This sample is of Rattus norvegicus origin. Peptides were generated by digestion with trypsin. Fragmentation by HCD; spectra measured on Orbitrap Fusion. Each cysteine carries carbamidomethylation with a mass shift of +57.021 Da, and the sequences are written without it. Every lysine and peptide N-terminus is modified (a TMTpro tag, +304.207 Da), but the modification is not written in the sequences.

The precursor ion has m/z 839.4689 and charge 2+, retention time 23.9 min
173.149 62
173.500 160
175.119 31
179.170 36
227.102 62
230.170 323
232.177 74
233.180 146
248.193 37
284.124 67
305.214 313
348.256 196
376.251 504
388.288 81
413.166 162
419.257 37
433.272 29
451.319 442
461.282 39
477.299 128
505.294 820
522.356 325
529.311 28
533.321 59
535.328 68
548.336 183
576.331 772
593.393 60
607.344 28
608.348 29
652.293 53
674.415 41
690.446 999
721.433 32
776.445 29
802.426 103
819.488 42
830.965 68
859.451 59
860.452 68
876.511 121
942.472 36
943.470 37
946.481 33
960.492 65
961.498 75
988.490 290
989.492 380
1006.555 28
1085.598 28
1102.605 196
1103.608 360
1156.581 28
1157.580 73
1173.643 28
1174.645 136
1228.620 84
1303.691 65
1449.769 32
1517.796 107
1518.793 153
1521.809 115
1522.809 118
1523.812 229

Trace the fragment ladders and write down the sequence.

The uncharged mass of the precursor at m/z 839.4689 (2+) is 1676.923 Da.

y series from the C-terminal end, starting value H2O + H+ (19.018):
y1 451.319: +432.301 = K(+304.21)
y2 522.356: +71.037 = A
y3 593.393: +71.037 = A
y4 690.446: +97.053 = P
y5 819.488: +129.042 = E
y6 876.511: +57.023 = G
y8 1102.605: +226.094 = a gap, perhaps E + P
y9 1173.643: +71.038 = A
Step from the last y ion to MH+: 504.29 = a gap, perhaps A + E, after taking off the terminal +304.21

b series | from N-terminus | start H+ (1.007):
b1 376.251: +375.244 = A with the terminal +304.21
b2 505.294: +129.043 = E
b3 576.331: +71.037 = A
b5 802.426: +226.095 = a gap, perhaps E + P
b6 859.451: +57.025 = G
b7 988.490: +129.039 = E
b9 1156.581: +168.091 = a gap, perhaps A + P
The last b ion falls 503.34 short of MH+ minus water, which corresponds to a gap, perhaps A + K(+304.21)

Putting the steps together: AEA[226.095]GEPAAK. This is not a full sequence.

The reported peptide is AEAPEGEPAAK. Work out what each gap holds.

226.095: PE, 226.095 by calculation
Whole peptide: calculated 1676.923 Da, measured 1676.923.

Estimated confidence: 99%
Ion assignments:
- 227.102: int. PE
- 284.124: int. PEG
- 305.214: tag ion
- 348.256: a1
- 376.251: b1
- 413.166: int. PEGE
- 451.319: y1
- 477.299: a2
- 505.294: b2
- 522.356: y2
- 548.336: a3
- 576.331: b3
- 593.393: y3
- 690.446: y4
- 802.426: b5
- 819.488: y5
- 859.451: b6
- 876.511: y6
- 960.492: a7
- 961.498: a7 M+1
- 988.490: b7
- 1102.605: y8
- 1156.581: b9
- 1173.643: y9